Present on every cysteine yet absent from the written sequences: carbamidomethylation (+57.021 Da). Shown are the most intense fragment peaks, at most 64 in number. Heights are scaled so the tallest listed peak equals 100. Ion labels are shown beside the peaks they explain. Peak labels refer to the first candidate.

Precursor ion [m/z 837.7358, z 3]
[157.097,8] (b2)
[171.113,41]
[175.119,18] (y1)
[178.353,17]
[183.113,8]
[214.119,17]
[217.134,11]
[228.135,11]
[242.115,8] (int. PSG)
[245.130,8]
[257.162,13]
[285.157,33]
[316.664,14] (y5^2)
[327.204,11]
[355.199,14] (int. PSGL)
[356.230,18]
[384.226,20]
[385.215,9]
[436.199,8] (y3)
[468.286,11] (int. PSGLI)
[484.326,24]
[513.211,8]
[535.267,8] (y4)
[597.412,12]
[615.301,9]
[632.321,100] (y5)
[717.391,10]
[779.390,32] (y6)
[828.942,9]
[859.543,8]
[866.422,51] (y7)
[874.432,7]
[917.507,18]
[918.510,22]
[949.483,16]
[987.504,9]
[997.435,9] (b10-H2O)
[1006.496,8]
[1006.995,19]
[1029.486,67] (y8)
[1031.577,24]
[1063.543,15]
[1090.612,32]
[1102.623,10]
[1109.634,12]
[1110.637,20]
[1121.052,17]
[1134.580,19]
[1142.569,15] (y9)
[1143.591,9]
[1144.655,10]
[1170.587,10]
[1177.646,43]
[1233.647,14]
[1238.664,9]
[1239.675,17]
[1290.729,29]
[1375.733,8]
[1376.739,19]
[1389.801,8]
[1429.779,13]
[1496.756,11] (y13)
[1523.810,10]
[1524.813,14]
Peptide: GVYSDGSYSVPSGLIYSFPVTCR (good, 90%)
Formula: C113H167N27O36S | Theoretical neutral mass: 2510.1788 Da | Intensity explained: 33% | Cleavages seen: 10 of 22 | Precursor neutral mass: 2510.186 Da | Termini: one end was not made by the enzyme

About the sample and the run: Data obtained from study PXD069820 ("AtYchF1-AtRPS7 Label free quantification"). Sample from Arabidopsis thaliana. Total protein from 11-day-old whole seedlings, chloroform-methanol precipitation, urea lysis, DTT/iodoacetamide, overnight tryptic digestion, C18 desalting; label-free LC-MS/MS on an Orbitrap Fusion Lumos. The protease here was trypsin. Acquisition: HCD on Orbitrap Fusion Lumos.